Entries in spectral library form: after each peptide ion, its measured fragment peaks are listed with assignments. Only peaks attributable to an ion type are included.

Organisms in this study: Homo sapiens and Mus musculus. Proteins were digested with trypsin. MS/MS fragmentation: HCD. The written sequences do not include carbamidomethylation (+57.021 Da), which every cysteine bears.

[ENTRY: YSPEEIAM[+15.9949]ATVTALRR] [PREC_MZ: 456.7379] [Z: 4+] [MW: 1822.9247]
738.906	24 = y13²⁺
706.894	34 = y13-CH4SO²⁺
599.368	22 = y5-NH3
553.307	30 = y10²⁺
544.297	16 = y10-H2O²⁺
521.313	55 = y10-CH4SO²⁺
517.795	24 = y9²⁺
485.794	49 = y9-CH4SO²⁺
444.279	70 = y8²⁺
408.757	42 = y7²⁺
358.229	18 = y6²⁺
356.148	43 = int(PEE)
251.102	22 = b2
223.108	40 = a2
175.119	46 = y1
136.075	100 = Imm-Y
Match confidence: 0.99

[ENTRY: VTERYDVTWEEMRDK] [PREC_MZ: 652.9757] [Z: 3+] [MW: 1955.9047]
1094.491	19 = y8
993.445	59 = y7
964.472	65 = b8
946.462	34 = b8-H2O
936.482	8 = a8
929.426	27 = y14²⁺
906.409	12 = b14²⁺ iso1
905.904	7 = b14²⁺
878.904	12 = y13²⁺
863.425	56 = b7
807.365	90 = y6
789.358	14 = y6-H2O
764.357	78 = b6
678.324	59 = y5
549.280	25 = y4
547.750	9 = y8²⁺
497.226	18 = y7²⁺
488.714	8 = y7-NH3²⁺
395.183	9 = y6-H2O²⁺
382.682	8 = b6²⁺
288.135	11 = int(TW)
260.140	8 = int(TW-CO)
201.123	27 = b2
183.113	7 = b2-H2O
173.128	15 = a2
159.091	100 = Imm-W
147.112	15 = y1
136.075	54 = Imm-Y
130.085	10 = y1-NH3
129.102	41 = y1-H2O
Match confidence: 0.99